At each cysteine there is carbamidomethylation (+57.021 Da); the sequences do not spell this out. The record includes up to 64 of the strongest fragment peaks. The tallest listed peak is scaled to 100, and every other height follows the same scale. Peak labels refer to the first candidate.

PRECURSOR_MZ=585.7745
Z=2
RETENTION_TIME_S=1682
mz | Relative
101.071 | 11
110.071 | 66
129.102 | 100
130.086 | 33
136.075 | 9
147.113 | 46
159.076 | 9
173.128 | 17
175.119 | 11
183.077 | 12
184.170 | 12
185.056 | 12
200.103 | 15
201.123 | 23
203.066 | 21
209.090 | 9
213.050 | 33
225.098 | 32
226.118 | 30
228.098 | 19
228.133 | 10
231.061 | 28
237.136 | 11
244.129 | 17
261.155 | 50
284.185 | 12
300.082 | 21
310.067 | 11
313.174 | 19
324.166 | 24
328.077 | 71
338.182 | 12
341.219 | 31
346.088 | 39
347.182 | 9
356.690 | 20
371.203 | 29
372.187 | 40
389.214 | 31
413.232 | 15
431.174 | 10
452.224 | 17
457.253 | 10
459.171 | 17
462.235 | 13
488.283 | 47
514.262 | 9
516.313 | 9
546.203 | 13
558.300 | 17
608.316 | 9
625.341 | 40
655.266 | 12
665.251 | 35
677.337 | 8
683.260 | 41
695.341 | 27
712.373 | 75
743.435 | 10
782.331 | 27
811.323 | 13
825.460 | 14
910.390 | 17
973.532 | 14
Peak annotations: 101.07 imm(Q) | 110.07 imm(H) | 129.10 y1-H2O | 130.09 y1-NH3 | 147.11 y1 | 173.13 LS-CO internal | 201.12 LS internal | 203.07 a2 | 213.05 b2-H2O | 225.10 SH internal | 228.13 VQ internal | 231.06 b2 | 237.14 HV internal | 244.13 y2-NH3 | 261.16 y2 | 313.17 y5 2+ | 324.17 SHV internal | 328.08 b3-H2O | 338.18 LSH internal | 346.09 b3 | 356.69 y6 2+ | 371.20 y3-H2O | 372.19 y3-NH3 | 389.21 y3 | 413.23 y7 2+ | 431.17 a4 | 452.22 SHVQ internal | 459.17 b4 | 462.24 y8-NH3 2+ | 488.28 y4 | 514.26 y9 2+ | 546.20 b5 | 608.32 y5-NH3 | 625.34 y5 | 655.27 a6 | 665.25 b6-H2O | 683.26 b6 | 695.34 y6-NH3 | 712.37 y6 | 782.33 b7 | 825.46 y7 | 910.39 b8
Candidates:
* (+27.99)-DSDLSHVQNK 90%
Modifications: formylation on the N-terminus; Formula: C47H75N15O20; Monoisotopic mass: 1169.5313 Da; Bonds covered: 9 of 9; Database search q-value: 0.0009; Source protein: Heterogeneous nuclear ribonucleoprotein Q (SYNCRIP, O60506); Species: Homo sapiens; Measured neutral mass: 1169.534 Da

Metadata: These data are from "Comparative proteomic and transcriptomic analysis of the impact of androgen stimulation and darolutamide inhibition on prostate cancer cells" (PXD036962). Sample source (organism): Homo sapiens. Digestion was done with trypsin. The instrument was Q Exactive Plus, and the fragmentation method was HCD.